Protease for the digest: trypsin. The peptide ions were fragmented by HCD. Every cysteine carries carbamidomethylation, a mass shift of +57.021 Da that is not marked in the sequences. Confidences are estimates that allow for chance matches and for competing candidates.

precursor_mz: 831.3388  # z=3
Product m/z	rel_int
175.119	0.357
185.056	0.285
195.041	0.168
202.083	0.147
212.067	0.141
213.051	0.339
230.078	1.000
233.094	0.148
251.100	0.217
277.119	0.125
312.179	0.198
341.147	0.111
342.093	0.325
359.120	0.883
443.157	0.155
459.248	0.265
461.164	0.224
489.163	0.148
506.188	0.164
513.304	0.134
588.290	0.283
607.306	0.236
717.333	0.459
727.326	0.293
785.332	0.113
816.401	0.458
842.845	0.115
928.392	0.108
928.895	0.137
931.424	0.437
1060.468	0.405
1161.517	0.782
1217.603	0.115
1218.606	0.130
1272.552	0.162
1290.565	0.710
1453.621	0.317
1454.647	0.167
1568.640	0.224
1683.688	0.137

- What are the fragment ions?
  175.119: y1+, 312.179: y2+, 459.248: y3+, 588.290: y4+, 717.333: y5+, 816.401: y6+, 931.424: y7+, 1060.468: y8+, 1161.517: y9+, 1290.565: y10+, 1453.621: y11+, 727.326: y11++, 1568.640: y12+, 1683.688: y13+, 928.392: y15++, 230.078: b2+, 359.120: b3+, 506.188: b4+, 1272.552: y10-H2O+, 212.067: b2-H2O+, 213.051: b2-NH3+, 342.093: b3-NH3+, 489.163: b4-NH3+, 202.083: a2+, 233.094: MT internal, 277.119: EF internal, 928.895: y15++ isotope

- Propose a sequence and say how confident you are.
  DNEFMTADN[Deamidated]YETEDVEEFHR
Probability correct: 85%
Other possibilities: DNEFMTADNYETEDVEEFHR at M+1 (10%)

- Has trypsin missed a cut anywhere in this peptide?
  None.

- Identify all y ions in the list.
  y1, y2, y3, y4, y5, y6, y7, y8, y9, y10, y11, y12, y13 and y15.

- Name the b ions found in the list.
  b2, b3 and b4.

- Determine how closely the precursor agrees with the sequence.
  The m/z calculates to 831.3325, so the error is +7.5 ppm.